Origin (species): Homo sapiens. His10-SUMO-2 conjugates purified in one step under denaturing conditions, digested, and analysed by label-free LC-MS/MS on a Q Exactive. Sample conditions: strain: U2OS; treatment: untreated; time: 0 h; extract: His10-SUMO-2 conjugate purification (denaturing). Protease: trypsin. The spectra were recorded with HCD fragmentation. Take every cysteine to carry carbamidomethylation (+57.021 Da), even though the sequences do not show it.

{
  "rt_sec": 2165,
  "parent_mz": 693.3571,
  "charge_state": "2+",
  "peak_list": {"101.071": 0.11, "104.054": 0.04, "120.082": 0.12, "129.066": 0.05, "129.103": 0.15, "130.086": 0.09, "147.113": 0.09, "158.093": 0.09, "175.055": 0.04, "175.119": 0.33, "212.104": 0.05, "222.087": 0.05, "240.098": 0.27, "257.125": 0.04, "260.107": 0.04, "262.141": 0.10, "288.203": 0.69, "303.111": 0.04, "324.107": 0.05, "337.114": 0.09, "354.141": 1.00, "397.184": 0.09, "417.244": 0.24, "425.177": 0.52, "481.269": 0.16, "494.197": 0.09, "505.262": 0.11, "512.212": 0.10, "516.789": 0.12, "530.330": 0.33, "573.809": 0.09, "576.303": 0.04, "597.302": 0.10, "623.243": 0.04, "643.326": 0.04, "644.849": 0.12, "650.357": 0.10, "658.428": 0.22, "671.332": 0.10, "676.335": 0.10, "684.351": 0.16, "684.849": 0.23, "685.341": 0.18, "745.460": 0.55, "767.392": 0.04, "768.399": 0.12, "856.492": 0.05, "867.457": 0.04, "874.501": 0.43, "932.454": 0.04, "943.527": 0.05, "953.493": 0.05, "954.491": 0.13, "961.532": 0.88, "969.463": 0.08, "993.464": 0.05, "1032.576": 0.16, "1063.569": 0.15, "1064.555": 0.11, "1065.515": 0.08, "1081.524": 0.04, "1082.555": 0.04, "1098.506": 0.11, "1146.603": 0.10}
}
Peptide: [-17.0265]-QQNASESKLELR
Est. probability: 99%
PTMs: cyclisation to pyroglutamate on the N-terminus; Share of listed intensity explained: 74%
Labelled peaks:
101.071  immonium Q
158.093  y1-NH3
175.119  y1
212.104  a2
222.087  b2-H2O
240.098  b2
288.203  y2
337.114  b3-NH3
354.141  b3
397.184  a4
417.244  y3
425.177  b4
481.269  y8²⁺
494.197  b5-H2O
512.212  b5
516.789  y9²⁺
530.330  y4
573.809  y10²⁺
623.243  b6-H2O
658.428  y5
684.351  precursor-H2O²⁺
684.849  precursor-H2O²⁺ isotope
745.460  y6
856.492  y7-H2O
874.501  y7
943.527  y8-H2O
961.532  y8
969.463  b9
1032.576  y9
1098.506  b10
1146.603  y10